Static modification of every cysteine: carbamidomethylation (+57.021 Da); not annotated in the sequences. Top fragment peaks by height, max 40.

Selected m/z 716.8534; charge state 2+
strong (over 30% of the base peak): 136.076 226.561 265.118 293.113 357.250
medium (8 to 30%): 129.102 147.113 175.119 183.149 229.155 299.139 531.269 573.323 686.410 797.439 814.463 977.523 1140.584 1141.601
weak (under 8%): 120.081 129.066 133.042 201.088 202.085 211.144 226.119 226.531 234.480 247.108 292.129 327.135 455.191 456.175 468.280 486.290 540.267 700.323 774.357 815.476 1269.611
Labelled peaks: y(1) 147.113, y(3) 357.250, y(4) 486.290, y(5) 573.323, y(6) 686.410, y(7) 814.463, y(8) 977.523, y(9) 1140.584, y(10) 1269.611, b(2) 293.113, b(3) 456.175, y(1)-18 129.102, y(4)-18 468.280, y(7)-17 797.439, a(2) 265.118, int(PL-28) 183.149, int(PL) 211.144, int(YQ) 292.129, int(YY-28) 299.139, int(YY) 327.135, int(YYQ) 455.191, imm Y 136.076
ID: YEYYQISEPLK
Probability: 99%
Chemical formula: C68H97N13O21
Monoisotopic mass: 1431.6922 Da
Mass error: +0.0 ppm
Matched intensity: 75%
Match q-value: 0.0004
Source protein: LuxR family transcriptional regulator (CBS1_07530, A0ABX5QSV3)
Position in protein: 44-54
Protein's organism: Fervidobacterium changbaicum
Precursor neutral mass: 1431.692 Da
Order not fixed by the main ion series: P9-L10

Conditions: The analysed material came from Fervidobacterium changbaicum. Comparative shotgun proteomics of the thermophilic bacterium Fervidobacterium changbaicum CBS-1 grown anaerobically on chicken feather or glucose as sole carbon source. Cellular proteome and exoproteome were analysed to find enzymes involved in feather keratin degradation. Experimental condition: strain: CBS-1; genome: CP026721. Enzyme used for proteolysis: trypsin. Instrument used: Orbitrap Exploris 480.